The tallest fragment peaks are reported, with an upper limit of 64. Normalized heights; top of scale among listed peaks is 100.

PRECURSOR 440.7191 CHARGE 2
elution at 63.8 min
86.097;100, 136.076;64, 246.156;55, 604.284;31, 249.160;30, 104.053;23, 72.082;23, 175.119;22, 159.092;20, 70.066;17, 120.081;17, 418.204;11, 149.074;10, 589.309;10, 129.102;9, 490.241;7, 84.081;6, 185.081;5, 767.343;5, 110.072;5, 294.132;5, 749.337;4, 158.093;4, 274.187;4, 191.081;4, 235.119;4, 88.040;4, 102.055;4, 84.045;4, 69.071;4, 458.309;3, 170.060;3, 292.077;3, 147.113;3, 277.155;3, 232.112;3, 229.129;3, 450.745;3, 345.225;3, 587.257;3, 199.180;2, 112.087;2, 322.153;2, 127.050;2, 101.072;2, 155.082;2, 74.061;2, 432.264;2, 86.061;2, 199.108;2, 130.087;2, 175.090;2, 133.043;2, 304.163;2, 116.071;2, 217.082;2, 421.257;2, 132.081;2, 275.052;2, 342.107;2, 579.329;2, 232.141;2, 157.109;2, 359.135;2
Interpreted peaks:
ion	m/z
y1	175.119
y2	246.156
y4	418.204
y5	604.284
y6	767.343
b2	277.155
y1-H2O	157.109
y1-NH3	158.093
y2-NH3	229.129
y5-NH3	587.257
y5-NH3++	294.132
y6-H2O	749.337
a2	249.160
int(WGD)	359.135
immonium L/I	86.097
immonium D	88.040
immonium R-NH3	112.087
immonium Y	136.076
immonium W	159.092
Top candidate: IYWGDAR
Confidence in the match: 50%
Also possible: LYWGDAR (50%)
The I/L forms fit the peaks equally well.

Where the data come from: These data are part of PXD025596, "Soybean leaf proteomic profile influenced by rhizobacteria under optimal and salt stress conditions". Origin (species): Glycine max. Soybean seeds were inoculated with the rhizobacteria Rhizobium sp. SL42, Hydrogenophaga sp. SL48, or both, with or without Bradyrhizobium japonicum, and grown under optimal or 150 mM NaCl conditions. Leaf proteomes were compared between inoculated and control plants to study growth promotion and salt stress responses. Sample details: material: leaf; setting: growth chamber, vermiculite; time: 28 days after planting. Enzyme: trypsin. Measured on Q Exactive HF.